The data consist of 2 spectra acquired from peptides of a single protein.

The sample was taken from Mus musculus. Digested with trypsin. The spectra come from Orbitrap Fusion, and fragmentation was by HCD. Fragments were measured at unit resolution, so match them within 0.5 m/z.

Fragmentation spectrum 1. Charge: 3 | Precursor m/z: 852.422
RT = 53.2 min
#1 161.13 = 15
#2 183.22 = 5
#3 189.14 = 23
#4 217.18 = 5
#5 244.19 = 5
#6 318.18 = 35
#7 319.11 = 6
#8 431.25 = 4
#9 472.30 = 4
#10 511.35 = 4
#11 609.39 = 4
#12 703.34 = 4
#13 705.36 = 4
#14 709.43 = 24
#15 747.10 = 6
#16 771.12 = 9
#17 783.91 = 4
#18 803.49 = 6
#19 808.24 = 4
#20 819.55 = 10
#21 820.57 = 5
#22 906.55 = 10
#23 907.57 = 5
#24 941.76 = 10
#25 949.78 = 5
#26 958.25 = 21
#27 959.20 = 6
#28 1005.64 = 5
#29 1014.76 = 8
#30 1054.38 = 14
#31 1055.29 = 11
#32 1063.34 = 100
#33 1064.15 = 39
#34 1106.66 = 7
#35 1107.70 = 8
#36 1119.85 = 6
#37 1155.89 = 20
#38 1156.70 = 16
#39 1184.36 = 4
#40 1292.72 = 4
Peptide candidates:
- GMELPIGQDGHQWTVSPLHNNPK, 99%
Marked peaks:
* 161.13 = a2
* 189.14 = b2
* 244.19 = y2
* 318.18 = b3
* 431.25 = b4
* 472.30 = y4
* 609.39 = y5
* 705.36 = y6-NH3
* 709.43 = y19(3+)
* 747.10 = y20(3+)
* 808.24 = y14(2+)
* 819.55 = y7
* 820.57 = y7 13C
* 906.55 = y8
* 907.57 = y8 13C
* 958.25 = y17(2+)
* 1005.64 = y9
* 1014.76 = y18(2+)
* 1063.34 = y19(2+)
* 1106.66 = y10
* 1119.85 = y20(2+)
* 1184.36 = y21(2+)
* 1292.72 = y11

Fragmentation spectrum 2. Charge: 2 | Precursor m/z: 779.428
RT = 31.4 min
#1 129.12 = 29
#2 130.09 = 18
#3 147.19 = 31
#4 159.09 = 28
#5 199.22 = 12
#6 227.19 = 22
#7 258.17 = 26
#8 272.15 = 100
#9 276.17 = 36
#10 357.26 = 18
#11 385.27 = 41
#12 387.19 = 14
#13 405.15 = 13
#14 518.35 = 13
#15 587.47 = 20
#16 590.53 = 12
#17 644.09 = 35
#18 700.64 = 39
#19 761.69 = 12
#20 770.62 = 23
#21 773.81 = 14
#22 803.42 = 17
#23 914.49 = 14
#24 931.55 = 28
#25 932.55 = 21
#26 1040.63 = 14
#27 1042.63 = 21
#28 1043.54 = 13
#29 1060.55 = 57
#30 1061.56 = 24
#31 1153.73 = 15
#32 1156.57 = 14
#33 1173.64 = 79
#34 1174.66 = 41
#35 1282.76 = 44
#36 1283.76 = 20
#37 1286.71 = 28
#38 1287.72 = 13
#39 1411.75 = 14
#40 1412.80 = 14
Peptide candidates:
- SALIIEQRELEEK, 99%
Marked peaks:
* 129.12 = y1-H2O
* 147.19 = y1
* 159.09 = b2
* 258.17 = y2-H2O
* 272.15 = b3
* 276.17 = y2
* 357.26 = a4
* 385.27 = b4
* 387.19 = y3-H2O
* 405.15 = y3
* 518.35 = y4
* 587.47 = y9(2+)
* 644.09 = y10(2+)
* 700.64 = y11(2+)
* 770.62 = parent-H2O(2+)
* 803.42 = y6
* 914.49 = y7-NH3
* 931.55 = y7
* 932.55 = y7 13C
* 1040.63 = b9
* 1042.63 = y8-H2O
* 1060.55 = y8
* 1061.56 = y8 13C
* 1153.73 = b10
* 1156.57 = y9-NH3
* 1173.64 = y9
* 1174.66 = y9 13C
* 1282.76 = b11
* 1283.76 = b11 13C
* 1286.71 = y10
* 1287.72 = y10 13C
* 1411.75 = b12
* 1412.80 = b12 13C

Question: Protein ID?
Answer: Protein Shroom4 (Shroom4, Q1W617).

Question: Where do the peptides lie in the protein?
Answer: GMELPIGQDGHQWTVSPLHNNPK (434-456), SALIIEQRELEEK (1441-1453).

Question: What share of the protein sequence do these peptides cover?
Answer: Residues covered: 36; residues in the protein: 1475; coverage: 2%.